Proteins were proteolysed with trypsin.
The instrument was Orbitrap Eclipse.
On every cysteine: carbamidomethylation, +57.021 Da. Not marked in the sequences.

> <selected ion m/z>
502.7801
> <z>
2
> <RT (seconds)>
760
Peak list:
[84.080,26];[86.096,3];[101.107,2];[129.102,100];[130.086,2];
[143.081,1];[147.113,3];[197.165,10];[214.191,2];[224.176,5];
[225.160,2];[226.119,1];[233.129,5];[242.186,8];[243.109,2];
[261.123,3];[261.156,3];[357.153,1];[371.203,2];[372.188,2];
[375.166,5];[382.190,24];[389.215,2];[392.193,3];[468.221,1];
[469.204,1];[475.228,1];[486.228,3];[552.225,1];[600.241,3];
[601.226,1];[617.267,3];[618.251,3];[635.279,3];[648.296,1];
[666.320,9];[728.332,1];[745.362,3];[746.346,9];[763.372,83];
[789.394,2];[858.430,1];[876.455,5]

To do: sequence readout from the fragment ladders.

The precursor ion at m/z 502.7801 carries charge 2+, so its neutral mass is 1003.546 Da.

Reading the y ions from the C-terminus, with water plus a proton (19.018) as the start:
y1 147.113: +128.095 = K
y2 261.156: +114.043 = N
y3 389.215: +128.059 = Q
y5 666.320: +277.105 = a gap (could be N + Y, in either order)
y6 763.372: +97.052 = P
y7 876.455: +113.083 = L/I
From the last y ion to the intact peptide (MH+): 128.10 = K

So far the sequence reads KLP<gap 277.105>QNK, with masses in place of the unread parts. Any L could be I.

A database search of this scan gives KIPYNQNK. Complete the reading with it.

277.105 = YN (calculated 277.106)
Whole peptide: calculated 1003.545 Da, measured 1003.546.

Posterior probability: 99%
Fragment matches: 84.080: imm K-NH3, 86.096: imm L/I, 101.107: a1, 129.102: y1-H2O, 130.086: y1-NH3, 147.113: y1, 214.191: a2, 224.176: b2-H2O, 225.160: b2-NH3, 233.129: internal PY-CO, 242.186: b2, 243.109: internal NQ, 261.123: internal PY, 261.156: y2, 357.153: internal NQN, 371.203: y3-H2O, 372.188: y3-NH3, 375.166: internal PYN, 382.190: y6(2+), 389.215: y3, 486.228: y4-NH3, 617.267: internal PYNQN, 666.320: y5, 746.346: y6-NH3, 763.372: y6, 876.455: y7